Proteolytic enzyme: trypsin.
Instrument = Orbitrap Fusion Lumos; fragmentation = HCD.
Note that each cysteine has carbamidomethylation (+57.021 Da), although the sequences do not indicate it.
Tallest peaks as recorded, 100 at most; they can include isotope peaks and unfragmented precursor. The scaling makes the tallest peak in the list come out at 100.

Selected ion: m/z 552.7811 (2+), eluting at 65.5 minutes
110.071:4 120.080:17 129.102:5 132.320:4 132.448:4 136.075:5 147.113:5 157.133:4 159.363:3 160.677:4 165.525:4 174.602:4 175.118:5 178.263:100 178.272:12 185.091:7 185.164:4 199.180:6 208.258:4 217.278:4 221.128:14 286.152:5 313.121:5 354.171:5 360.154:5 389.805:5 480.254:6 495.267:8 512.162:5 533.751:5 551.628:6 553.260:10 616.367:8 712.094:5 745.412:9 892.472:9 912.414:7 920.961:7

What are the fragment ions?
147.113 [y1] | 616.367 [y5] | 745.412 [y6] | 892.472 [y7] | 495.267 [y8++] | 360.154 [b3] | 129.102 [y1-H2O] | 185.091 [a2] | 120.080 [imm(F)]

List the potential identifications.
DPFEDLLQK (0.99)

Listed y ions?
y1, y5, y6, y7 and y8.